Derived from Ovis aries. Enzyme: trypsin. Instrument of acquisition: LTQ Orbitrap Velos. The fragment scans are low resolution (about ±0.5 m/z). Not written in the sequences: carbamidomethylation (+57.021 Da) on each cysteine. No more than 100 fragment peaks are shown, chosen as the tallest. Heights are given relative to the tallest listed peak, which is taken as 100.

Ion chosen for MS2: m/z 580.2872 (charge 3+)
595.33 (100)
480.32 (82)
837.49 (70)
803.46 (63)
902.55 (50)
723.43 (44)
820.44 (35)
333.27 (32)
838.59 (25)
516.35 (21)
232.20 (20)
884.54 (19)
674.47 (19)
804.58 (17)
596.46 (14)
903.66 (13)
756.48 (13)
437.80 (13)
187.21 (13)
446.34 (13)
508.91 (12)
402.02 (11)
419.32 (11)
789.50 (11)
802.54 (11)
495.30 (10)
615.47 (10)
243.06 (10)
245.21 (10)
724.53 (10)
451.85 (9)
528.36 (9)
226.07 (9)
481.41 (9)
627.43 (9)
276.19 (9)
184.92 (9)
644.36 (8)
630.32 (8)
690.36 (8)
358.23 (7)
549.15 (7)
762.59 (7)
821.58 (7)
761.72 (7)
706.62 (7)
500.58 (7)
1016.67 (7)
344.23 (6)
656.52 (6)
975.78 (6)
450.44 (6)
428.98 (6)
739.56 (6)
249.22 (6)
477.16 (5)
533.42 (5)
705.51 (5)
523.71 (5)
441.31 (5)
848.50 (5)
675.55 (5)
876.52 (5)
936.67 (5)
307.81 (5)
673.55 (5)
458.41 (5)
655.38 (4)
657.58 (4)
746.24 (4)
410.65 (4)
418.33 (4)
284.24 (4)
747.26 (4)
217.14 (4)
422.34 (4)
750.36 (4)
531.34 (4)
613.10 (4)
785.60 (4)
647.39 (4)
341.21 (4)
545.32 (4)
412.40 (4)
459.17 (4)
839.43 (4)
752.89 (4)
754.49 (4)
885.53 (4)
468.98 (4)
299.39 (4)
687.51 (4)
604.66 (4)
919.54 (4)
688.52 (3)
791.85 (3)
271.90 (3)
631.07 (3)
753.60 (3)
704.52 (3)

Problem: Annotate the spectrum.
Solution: 232.20 is y(2), 276.19 is b(2), 333.27 is y(3) or b(3), 419.32 is y(7)²⁺, 446.34 is b(4), 451.85 is b(8)²⁺, 480.32 is y(4), 481.41 is y(4) M+1, 508.91 is b(9)²⁺, 533.42 is y(9)²⁺, 595.33 is y(5), 596.46 is y(5) M+1, 630.32 is b(11)²⁺, 647.39 is y(11)²⁺, 674.47 is b(6), 675.55 is b(6) M+1, 723.43 is y(6), 724.53 is y(6) M+1, 754.49 is b(13)²⁺, 803.46 is b(7), 804.58 is b(7) M+1, 820.44 is y(7)-NH3, 821.58 is y(7)-NH3 M+1, 837.49 is y(7), 838.59 is y(7) M+1, 884.54 is b(8)-H2O, 902.55 is b(8), 903.66 is b(8) M+1, 1016.67 is b(9)

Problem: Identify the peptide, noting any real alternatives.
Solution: M[+15.9949]KGLIDEVNQDFTGR 0.99

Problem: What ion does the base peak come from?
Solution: The identity of the m/z 595.33 peak is y(5): the last 5 residues (DFTGR), charge 1+.